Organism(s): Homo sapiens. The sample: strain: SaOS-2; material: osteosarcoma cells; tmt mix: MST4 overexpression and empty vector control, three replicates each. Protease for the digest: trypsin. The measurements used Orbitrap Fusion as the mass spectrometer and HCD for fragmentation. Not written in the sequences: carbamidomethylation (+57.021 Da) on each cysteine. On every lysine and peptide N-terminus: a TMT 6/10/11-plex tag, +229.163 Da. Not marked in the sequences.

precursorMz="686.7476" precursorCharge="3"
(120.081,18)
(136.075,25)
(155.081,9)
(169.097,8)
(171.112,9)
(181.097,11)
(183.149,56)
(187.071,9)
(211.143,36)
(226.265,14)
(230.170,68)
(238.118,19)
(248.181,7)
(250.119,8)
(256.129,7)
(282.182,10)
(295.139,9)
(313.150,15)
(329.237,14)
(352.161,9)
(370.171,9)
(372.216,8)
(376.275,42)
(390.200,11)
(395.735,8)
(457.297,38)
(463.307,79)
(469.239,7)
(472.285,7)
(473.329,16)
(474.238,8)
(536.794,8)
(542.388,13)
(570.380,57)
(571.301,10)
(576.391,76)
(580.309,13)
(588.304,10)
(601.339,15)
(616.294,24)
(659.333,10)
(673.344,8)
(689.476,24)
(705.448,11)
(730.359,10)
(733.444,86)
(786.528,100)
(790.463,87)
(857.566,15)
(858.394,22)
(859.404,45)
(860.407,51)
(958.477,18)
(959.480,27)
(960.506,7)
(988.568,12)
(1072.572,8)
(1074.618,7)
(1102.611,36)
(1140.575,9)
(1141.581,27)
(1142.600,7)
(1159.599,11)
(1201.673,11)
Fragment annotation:
376.275  y1
463.307  y2
576.391  y3
689.476  y4
786.528  y5
857.566  y6
329.237  b1
457.297  b2
570.380  b3
733.444  b4
790.463  b5
988.568  b7
1102.611  b8
1201.673  b9
542.388  a3
705.448  a4
1074.618  a8
155.081  int(GP)
169.097  int(AP)
171.112  int(VA)
183.149  int(PI-CO)
211.143  int(PI)
238.118  int(GPT-H2O)
256.129  int(GPT)
282.182  int(API)
295.139  int(PTN-H2O)
313.150  int(PTN)
370.171  int(GPTN)
580.309  int(PTNVAP)
136.075  imm(Y)
230.170  cleaved tag
Match: VQLYGPTNVAPIISK
Confidence in the match: very strong
Mods: only the fixed ones
Mass error: -3.9 ppm
Share of listed intensity explained: 68%
Bond coverage: 13 of 14
Source protein: Copine-7 (CPNE7, Q9UBL6)
Organism: Homo sapiens
Order not shown by the fragments: P6-T7